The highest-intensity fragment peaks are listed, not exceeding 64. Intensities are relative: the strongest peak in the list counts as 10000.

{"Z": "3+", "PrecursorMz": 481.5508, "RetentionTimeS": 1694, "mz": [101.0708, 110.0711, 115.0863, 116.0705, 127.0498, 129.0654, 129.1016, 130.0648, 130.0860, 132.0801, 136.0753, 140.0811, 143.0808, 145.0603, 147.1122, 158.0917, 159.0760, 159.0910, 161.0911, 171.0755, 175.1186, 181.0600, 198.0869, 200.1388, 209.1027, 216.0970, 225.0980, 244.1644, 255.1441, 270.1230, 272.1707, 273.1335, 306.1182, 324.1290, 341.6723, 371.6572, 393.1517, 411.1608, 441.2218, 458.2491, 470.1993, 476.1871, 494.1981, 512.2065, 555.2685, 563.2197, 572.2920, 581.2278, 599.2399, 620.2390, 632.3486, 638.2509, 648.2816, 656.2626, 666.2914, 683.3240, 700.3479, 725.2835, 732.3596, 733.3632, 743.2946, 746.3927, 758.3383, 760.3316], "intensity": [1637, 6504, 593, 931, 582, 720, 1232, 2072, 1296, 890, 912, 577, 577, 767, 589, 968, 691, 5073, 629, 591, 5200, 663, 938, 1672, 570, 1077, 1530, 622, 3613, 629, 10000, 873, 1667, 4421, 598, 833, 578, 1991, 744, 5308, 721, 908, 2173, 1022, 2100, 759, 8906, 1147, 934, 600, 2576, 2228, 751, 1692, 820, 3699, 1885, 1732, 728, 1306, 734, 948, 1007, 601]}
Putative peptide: DAHSTSGSQNWPR
Assignment confidence: 99%
Not ruled out: n/a
Modified residues: none | Monoisotopic mass: 1441.6335 Da | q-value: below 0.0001 | Protein match: Protein kinase domain-containing protein (MEDL_5292, A0A8S3Q028) | Measured neutral mass: 1441.631 Da
Labelled peaks: 101.07 = imm Q; 110.07 = imm H; 127.05 = int. SG-18; 145.06 = int. SG; 158.09 = y1-17; 159.08 = a2; 159.09 = imm W; 175.12 = y1; 198.09 = int. SQ-18; 209.10 = int. AH; 216.10 = int. SQ; 225.10 = int. HS; 255.14 = y2-17; 272.17 = y2; 306.12 = b3-18; 324.13 = b3; 393.15 = b4-18; 411.16 = b4; 441.22 = y3-17; 458.25 = y3; 494.20 = b5-18; 512.21 = b5; 555.27 = y4-17; 572.29 = y4; 581.23 = b6-18; 599.24 = b6; 638.25 = b7-18; 656.26 = b7; 683.32 = y5-17; 700.35 = y5; 725.28 = b8-18; 743.29 = b8

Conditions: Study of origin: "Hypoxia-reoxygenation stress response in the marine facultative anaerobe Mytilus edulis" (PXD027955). Source species: Mytilus edulis. Experimental condition: material: digestive gland mitochondria; extract: phosphoprotein enrichment; treatment: hypoxia-reoxygenation (10 min anoxia, 15 min reoxygenation). Digestion protease: trypsin. Instrument for these spectra: Q Exactive.